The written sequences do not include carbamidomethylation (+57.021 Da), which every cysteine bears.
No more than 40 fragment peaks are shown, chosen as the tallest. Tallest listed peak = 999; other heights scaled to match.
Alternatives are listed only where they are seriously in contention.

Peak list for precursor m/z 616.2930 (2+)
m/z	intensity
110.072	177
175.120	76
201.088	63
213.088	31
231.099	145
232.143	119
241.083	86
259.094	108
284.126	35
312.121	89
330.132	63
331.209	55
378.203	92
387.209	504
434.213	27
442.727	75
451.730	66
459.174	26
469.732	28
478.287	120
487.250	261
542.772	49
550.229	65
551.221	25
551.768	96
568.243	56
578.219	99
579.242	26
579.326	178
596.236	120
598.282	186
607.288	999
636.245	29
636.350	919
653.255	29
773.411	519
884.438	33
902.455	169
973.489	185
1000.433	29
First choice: EEAEHGTFVGR
Certainty: high, 99%
Competing matches: none close
Modified residues: none
Formula: C52H78N16O19
Mass error: +6.9 ppm
Matched intensity: 89%
Source protein: Protocadherin alpha-9 (PCDHA9, Q9Y5H5)
Taxon: Homo sapiens
Precursor neutral mass: 1230.571 Da
Peaks accounted for:
110.072,immonium H
175.120,y1
201.088,internal EA
231.099,a2
232.143,y2
241.083,b2-H2O
259.094,b2
312.121,b3-H2O
330.132,b3
331.209,y3
378.203,y7-H2O^2
387.209,y7^2
442.727,y8-H2O^2
451.730,y8^2
459.174,b4
487.250,y9^2
551.768,y10^2
578.219,b5-H2O
579.326,y5
596.236,b5
607.288,prec-H2O^2
636.350,y6
653.255,b6
773.411,y7
884.438,y8-H2O
902.455,y8
973.489,y9
1000.433,b9

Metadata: The biological material was derived from Homo sapiens. Spectra were acquired by HCD fragmentation.